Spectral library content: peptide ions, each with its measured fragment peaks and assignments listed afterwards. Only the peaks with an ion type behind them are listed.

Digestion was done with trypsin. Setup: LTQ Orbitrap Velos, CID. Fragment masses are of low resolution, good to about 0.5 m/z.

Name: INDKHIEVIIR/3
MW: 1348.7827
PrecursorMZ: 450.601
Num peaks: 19
361.3 101 b6²⁺
371.9 101 y6²⁺
401.3 129 y3
413.0 163 y10³⁺
425.8 225 b7²⁺
440.5 218 y7²⁺
475.4 78 b8²⁺
500.4 291 y4
501.4 72 y4 iso1
504.5 188 y8²⁺
562.0 430 y9²⁺
588.7 54 b10²⁺
590.3 142 b5-H2O
608.3 89 b5
619.0 999 y10²⁺
629.4 234 y5
630.5 56 y5 iso1
742.6 53 y6
879.6 55 y7
Conf.: very high

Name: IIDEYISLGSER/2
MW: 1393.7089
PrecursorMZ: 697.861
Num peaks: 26
391.2 191 y3
448.2 681 y4
449.2 71 y4 iso1
471.2 93 b4
561.3 187 y5
606.4 98 a5
634.3 505 b5
641.4 84 y11²⁺
648.4 999 y6
649.4 134 y6 iso1
689.0 182 precursor-H2O²⁺
747.4 450 b6
748.5 91 b6 iso1
761.5 615 y7
762.6 112 y7 iso1
816.4 155 b7-H2O
834.4 151 b7
924.5 334 y8
925.5 106 y8 iso1
947.6 205 b8
948.6 106 b8 iso1
1004.6 170 b9
1005.6 71 b9 iso1
1053.7 119 y9
1168.6 680 y10
1169.6 200 y10 iso1
Conf.: very high

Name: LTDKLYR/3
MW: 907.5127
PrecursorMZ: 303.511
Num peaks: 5
175.1 43 y1
215.1 73 b2
338.2 31 y2
347.8 352 y5²⁺
398.4 999 y6²⁺
Conf.: very high

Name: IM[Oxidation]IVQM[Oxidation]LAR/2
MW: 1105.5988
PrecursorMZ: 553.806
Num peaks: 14
261.0 215 b2
374.2 191 b3
473.3 126 b4
497.4 200 y8²⁺
506.3 118 y4
544.6 332 precursor-H2O²⁺
634.4 365 y5
635.3 79 y5 iso1
733.4 476 y6
734.5 105 y6 iso1
846.5 999 y7
847.5 284 y7 iso1
861.5 61 b7
932.5 62 b8
Conf.: very high